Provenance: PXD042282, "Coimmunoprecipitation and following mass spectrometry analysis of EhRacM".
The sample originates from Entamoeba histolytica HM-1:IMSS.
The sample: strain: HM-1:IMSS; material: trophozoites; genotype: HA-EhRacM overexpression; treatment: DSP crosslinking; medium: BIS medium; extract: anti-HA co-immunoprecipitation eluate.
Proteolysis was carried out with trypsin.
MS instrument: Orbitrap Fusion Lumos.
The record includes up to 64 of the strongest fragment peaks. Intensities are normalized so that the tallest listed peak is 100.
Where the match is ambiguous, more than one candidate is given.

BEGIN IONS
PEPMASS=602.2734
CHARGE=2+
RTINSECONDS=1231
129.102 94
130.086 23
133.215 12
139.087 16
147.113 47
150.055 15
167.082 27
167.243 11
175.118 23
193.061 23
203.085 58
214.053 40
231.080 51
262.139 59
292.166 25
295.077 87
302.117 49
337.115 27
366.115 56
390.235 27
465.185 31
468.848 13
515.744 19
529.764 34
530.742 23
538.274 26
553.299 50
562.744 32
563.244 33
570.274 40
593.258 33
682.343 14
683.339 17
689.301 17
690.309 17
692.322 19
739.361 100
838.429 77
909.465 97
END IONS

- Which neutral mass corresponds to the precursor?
  Evaluating 2 × (m/z − 1.00728) gives 1202.532 Da.

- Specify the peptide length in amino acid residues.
  Its length is 10 residues.

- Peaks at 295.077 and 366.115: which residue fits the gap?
  The observed gap, 71.038, agrees with the residue mass of alanine (A), 71.037.

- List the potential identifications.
  M(+15.99)M(+15.99)AVGEYKDK
Assignment confidence: 99%

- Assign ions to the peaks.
    147.113 y1
  262.139 y2
  390.235 y3
  553.299 y4
  682.343 y5
  739.361 y6
  838.429 y7
  909.465 y8
  295.077 b2
  366.115 b3
  465.185 b4
  129.102 y1-H2O
  130.086 y1-NH3
  231.080 b2-CH4SO
  302.117 b3-CH4SO
  570.274 prec-CH4SO 2+
  292.166 internal YK

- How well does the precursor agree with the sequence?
  The mass error is +0.9 ppm, as the calculated m/z is 602.2728.

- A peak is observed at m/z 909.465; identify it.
  The peak at m/z 909.465 is the ion y8, which here means the last 8 residues (AVGEYKDK), charge 1+.